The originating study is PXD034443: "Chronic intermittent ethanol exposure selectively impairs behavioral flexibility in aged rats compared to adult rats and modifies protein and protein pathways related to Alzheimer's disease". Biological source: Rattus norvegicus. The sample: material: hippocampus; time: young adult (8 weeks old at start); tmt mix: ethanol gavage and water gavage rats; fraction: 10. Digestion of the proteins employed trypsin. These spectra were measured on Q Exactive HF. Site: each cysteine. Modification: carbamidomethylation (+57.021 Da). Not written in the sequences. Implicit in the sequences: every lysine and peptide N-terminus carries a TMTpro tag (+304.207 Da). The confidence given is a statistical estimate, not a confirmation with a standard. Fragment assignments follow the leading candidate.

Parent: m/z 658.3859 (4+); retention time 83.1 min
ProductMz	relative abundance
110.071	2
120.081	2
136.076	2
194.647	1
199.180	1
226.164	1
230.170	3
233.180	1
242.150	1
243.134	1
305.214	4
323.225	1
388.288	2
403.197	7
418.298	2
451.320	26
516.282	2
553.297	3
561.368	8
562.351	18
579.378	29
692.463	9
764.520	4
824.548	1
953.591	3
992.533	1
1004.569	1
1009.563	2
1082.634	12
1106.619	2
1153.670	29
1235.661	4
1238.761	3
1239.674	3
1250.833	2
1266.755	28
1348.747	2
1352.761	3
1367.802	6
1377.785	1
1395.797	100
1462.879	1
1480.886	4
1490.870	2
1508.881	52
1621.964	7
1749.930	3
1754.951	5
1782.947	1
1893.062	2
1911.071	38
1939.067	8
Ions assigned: Y immonium = 136.076, y1(2+) = 226.164, IQ internal = 242.150, LE internal = 243.134, intact tag = 305.214, y1 = 451.320, y2-18 = 561.368, y2-17 = 562.351, y2 = 579.378, y3 = 692.463, b2 = 824.548, b3 = 953.591, y6-17 = 992.533, y6 = 1009.563, b4 = 1082.634, b5 = 1153.670, a6 = 1238.761, b6 = 1266.755, a7 = 1367.802, b7-18 = 1377.785, b7 = 1395.797, a8 = 1480.886, b8-18 = 1490.870, b8 = 1508.881, b9 = 1621.964, a12 = 1911.071, b12 = 1939.067
Match: SKEEALELIN[Ammonia-loss]GYIQK (0.70)
Observed mass: 2629.514 Da